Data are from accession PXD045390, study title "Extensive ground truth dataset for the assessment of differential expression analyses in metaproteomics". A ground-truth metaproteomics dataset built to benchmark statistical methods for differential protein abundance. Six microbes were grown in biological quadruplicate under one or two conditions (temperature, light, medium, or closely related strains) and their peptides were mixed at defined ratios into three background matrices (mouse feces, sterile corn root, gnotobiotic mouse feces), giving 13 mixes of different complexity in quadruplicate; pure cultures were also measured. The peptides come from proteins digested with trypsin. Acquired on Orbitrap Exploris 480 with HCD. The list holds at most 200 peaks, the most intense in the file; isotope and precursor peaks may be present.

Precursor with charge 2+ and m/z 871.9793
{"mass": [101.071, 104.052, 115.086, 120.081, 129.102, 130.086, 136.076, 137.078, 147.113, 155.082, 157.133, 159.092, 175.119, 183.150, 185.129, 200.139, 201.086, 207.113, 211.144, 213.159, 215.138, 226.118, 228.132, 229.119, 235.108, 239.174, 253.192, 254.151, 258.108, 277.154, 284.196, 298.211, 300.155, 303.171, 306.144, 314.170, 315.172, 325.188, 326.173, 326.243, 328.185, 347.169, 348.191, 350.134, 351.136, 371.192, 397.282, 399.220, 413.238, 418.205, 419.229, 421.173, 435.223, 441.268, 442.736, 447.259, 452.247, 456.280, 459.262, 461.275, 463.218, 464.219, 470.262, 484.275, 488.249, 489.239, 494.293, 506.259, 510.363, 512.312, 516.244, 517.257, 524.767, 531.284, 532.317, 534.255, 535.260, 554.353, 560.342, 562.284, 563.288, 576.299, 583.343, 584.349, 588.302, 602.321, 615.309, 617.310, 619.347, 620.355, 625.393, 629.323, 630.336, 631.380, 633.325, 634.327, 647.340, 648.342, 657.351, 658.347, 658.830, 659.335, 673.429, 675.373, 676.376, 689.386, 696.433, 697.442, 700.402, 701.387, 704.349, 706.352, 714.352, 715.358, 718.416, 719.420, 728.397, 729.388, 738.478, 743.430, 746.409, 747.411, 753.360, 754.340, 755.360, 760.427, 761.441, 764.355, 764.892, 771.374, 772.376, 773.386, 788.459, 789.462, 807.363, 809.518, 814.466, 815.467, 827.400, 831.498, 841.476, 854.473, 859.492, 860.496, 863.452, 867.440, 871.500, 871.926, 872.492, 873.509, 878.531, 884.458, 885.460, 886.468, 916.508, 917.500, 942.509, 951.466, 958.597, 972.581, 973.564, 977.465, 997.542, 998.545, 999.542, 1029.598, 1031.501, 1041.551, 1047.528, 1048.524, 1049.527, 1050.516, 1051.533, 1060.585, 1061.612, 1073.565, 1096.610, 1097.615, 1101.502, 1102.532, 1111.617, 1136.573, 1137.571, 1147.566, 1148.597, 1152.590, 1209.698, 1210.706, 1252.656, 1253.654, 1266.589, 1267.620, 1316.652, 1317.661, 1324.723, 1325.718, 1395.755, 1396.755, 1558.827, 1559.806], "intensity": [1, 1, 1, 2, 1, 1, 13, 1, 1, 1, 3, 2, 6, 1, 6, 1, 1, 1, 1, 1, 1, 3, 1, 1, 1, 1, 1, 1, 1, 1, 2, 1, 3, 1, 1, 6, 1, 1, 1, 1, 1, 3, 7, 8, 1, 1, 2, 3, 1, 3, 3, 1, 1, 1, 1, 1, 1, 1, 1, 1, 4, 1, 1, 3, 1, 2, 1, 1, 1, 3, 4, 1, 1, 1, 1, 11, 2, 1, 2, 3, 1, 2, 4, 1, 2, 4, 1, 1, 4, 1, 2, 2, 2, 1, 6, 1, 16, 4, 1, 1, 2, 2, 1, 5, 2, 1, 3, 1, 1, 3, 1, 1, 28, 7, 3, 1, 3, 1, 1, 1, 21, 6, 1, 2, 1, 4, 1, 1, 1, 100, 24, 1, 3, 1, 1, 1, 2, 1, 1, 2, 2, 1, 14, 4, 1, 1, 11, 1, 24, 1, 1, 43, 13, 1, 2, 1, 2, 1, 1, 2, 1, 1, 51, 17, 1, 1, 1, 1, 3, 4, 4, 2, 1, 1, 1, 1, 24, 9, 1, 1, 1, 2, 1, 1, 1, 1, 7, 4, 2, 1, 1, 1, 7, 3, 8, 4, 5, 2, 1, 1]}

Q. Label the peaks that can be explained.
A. 175.119: y1; 347.169: y3; 418.205: y4; 489.239: y5; 714.352: y7; 771.374: y8; 884.458: y9; 442.736: y9^2+; 997.542: y10; 1096.610: y11; 1209.698: y12; 1324.723: y13; 1395.755: y14; 1558.827: y15; 185.129: b2; 348.191: b3; 419.229: b4; 534.255: b5; 647.340: b6; 746.409: b7; 859.492: b8; 972.581: b9; 1029.598: b10; 753.360: y8-18; 867.440: y9-17; 516.244: b5-18; 629.323: b6-18; 728.397: b7-18; 841.476: b8-18; 157.133: a2; 506.259: a5; 619.347: a6; 718.416: a7; 831.498: a8; 155.082: int GP; 207.113: int YA-28; 213.159: int LV; 226.118: int PQ; 229.119: int DL; 235.108: int YA; 277.154: int LY; 284.196: int LIG; 300.155: int ADL; 326.243: int LVL; 328.185: int DLV; 350.134: int YAD; 441.268: int DLVL; 463.218: int LYAD; 101.071: immonium Q; 136.076: immonium Y; 137.078: immonium Y isotope; 351.136: int YAD isotope; 464.219: int LYAD isotope; 535.260: b5 isotope; 620.355: a6 isotope; 648.342: b6 isotope; 715.358: y7 isotope; 719.420: a7 isotope; 747.411: b7 isotope; 772.376: y8 isotope; 773.386: y8 2nd isotope; 860.496: b8 isotope; 885.460: y9 isotope; 886.468: y9 2nd isotope; 998.545: y10 isotope; 999.542: y10 2nd isotope; 1097.615: y11 isotope; 1210.706: y12 isotope; 1325.718: y13 isotope; 1396.755: y14 isotope

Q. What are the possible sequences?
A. ALYADLVLIGPQAAGDR - near certain, 99%

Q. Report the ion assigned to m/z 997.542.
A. At m/z 997.542: y10, corresponding to the last 10 residues (LIGPQAAGDR), charge 1+.